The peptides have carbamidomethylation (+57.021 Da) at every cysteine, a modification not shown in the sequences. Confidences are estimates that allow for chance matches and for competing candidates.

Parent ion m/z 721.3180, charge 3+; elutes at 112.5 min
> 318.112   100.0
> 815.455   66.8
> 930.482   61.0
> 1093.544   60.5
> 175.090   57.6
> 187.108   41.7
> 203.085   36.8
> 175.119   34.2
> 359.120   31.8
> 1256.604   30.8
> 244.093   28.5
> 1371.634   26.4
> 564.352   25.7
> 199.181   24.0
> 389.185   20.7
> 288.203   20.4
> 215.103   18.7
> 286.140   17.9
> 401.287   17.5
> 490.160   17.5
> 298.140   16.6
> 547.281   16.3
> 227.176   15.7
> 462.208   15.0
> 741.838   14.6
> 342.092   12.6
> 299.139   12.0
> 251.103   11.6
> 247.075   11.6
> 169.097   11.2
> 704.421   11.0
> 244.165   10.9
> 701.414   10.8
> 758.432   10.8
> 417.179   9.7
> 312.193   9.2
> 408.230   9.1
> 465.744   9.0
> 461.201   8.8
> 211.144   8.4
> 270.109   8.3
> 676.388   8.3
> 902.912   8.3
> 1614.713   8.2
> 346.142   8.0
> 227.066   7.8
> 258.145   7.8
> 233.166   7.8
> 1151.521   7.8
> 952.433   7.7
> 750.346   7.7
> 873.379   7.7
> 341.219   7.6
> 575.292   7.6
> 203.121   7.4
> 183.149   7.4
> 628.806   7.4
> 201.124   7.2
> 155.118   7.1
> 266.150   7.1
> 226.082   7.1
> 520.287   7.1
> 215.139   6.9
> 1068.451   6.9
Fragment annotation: [(175.119, "y1"), (288.203, "y2"), (401.287, "y3"), (564.352, "y4"), (701.414, "y5"), (758.432, "y6"), (815.455, "y7"), (408.230, "y7++"), (930.482, "y8"), (465.744, "y8++"), (1093.544, "y9"), (547.281, "y9++"), (1256.604, "y10"), (628.806, "y10++"), (1371.634, "y11"), (750.346, "y12++"), (1614.713, "y13"), (873.379, "y14++"), (203.085, "b2"), (318.112, "b3"), (417.179, "b4"), (741.838, "y12-NH3++"), (175.090, "a2"), (389.185, "a4"), (187.108, "internal DV-CO"), (199.181, "internal II-CO"), (215.103, "internal DV"), (227.176, "internal II"), (244.093, "internal DQ"), (247.075, "internal MD"), (286.140, "internal ADV"), (346.142, "internal DVM"), (359.120, "internal DQD"), (490.160, "internal MDQD")]
Potential peptides:
- MADVMDQDYYDGGHYIIR: 0.99
PTMs: none | Monoisotopic mass: 2160.9245 Da | Error: +3.6 ppm | Explained intensity: 77% | Bonds covered: 16 of 17 | Species: Caenorhabditis elegans | Neutral mass: 2160.932 Da | Order taken from the database: M1-A2

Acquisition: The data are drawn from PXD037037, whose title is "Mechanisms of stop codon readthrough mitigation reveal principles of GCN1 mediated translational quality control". The study's record names Caenorhabditis elegans and Homo sapiens. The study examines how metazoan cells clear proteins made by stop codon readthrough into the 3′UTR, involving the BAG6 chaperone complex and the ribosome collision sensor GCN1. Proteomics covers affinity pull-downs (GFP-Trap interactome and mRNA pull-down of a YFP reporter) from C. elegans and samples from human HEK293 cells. Protein digestion was performed with trypsin. The instrument was Q Exactive HF, and the fragmentation method was HCD.